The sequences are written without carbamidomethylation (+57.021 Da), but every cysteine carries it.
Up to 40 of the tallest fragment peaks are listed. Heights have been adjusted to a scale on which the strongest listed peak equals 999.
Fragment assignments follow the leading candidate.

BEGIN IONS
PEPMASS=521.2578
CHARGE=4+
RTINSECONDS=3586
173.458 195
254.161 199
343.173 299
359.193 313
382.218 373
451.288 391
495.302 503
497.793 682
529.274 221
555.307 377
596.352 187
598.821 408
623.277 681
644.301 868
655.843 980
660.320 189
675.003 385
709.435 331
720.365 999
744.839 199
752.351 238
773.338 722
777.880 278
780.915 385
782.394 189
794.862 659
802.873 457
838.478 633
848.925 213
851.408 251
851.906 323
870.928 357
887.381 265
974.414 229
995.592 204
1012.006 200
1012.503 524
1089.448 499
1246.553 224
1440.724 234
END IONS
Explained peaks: 359.193 (y3 +DPK), 660.320 (y6 +DVS), 343.173 (z3 +DPK), 529.274 (z5 +VS), 644.301 (z6 +D), 773.338 (z7 +E), 887.381 (z8 +N), 974.414 (z9 +S), 1089.448 (z10 +D), 623.277 (z11++ +R), 794.862 (z14++ +TIE), 851.408 (z15++ +I), 254.161 (c2 +HV), 382.218 (c3 +Q), 495.302 (c4 +I), 596.352 (c5 +T), 709.435 (c6 +I), 838.478 (c7 +E), 497.793 (c8++ +R), 555.307 (c9++ +D), 598.821 (c10++ +S), 655.843 (c11++ +N), 720.365 (c12++ +E), 777.880 (c13++ +D), 870.928 (c15++ +VS), 1246.553 (z11+H), 851.906 (z15++ isotope)
Best hit: HVQITIERDSNEDVSDPK
ID confidence: 99%
Mods: none
Monoisotopic mass: 2081.0025 Da
Bond coverage: 13 of 17
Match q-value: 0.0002
Protein: von Willebrand factor A domain-containing protein 8 (Vwa8, Q8CC88)
Residues: 1535-1552
Taxon: Mus musculus
Stretches of unproven order: H1-V2, V14-S15, D16-K18

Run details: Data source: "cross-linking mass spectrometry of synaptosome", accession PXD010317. The sample under study is from Mus musculus. The sample: run type: fraction series; strain: C57BL/6; material: hippocampus; extract: synaptosome fraction; treatment: DSSO cross-linking; fraction: SCX fraction 19. Protease for the digest: trypsin. Fragmentation: ETD; instrument: LTQ Orbitrap Elite.